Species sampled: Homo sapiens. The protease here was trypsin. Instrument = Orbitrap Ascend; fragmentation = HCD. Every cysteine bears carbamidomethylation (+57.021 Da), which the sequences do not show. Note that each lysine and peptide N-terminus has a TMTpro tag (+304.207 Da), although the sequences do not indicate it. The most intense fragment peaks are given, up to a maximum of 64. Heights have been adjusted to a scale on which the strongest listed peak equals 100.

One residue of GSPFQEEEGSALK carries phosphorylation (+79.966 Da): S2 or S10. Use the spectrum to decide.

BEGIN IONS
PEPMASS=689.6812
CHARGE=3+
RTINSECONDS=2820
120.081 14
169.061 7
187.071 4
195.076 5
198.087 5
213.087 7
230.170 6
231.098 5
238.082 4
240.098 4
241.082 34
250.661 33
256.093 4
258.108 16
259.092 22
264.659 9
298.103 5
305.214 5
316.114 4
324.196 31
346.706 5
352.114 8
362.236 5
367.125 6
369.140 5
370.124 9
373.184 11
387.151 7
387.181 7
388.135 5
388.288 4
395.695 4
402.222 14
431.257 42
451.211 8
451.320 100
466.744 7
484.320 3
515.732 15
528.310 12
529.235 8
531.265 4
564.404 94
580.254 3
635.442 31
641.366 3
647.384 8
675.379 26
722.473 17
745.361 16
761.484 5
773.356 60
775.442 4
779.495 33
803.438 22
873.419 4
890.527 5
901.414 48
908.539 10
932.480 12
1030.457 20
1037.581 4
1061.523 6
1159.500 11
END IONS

b(4) at 773.356, y(5) at 779.495 and b(5) at 901.414 can be explained by S2 but not by S10. The site is S2: GS[+79.9663]PFQEEEGSALK.

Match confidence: near certain
Interpreted peaks: 451.32 [y(1)], 564.40 [y(2)], 635.44 [y(3)], 722.47 [y(4)], 779.50 [y(5)], 908.54 [y(6)], 1037.58 [y(7)], 362.24 [b(1)], 529.24 [b(2)], 773.36 [b(4)], 901.41 [b(5)], 1030.46 [b(6)], 1159.50 [b(7)], 761.48 [y(5)-18], 890.53 [y(6)-18], 431.26 [b(2)-98], 528.31 [b(3)-98], 675.38 [b(4)-98], 803.44 [b(5)-98], 932.48 [b(6)-98], 1061.52 [b(7)-98], 745.36 [a(4)], 873.42 [a(5)], 169.06 [internal EG-18], 187.07 [internal EG], 231.10 [internal EE-28], 240.10 [internal QE-18], 241.08 [internal EE-18], 258.11 [internal QE], 259.09 [internal EE], 298.10 [internal EEG-18], 316.11 [internal EEG], 369.14 [internal QEE-18], 370.12 [internal EEE-18], 373.18 [internal PFQ], 387.15 [internal QEE], 388.14 [internal EEE], 120.08 [imm(F)], 305.21 [intact tag]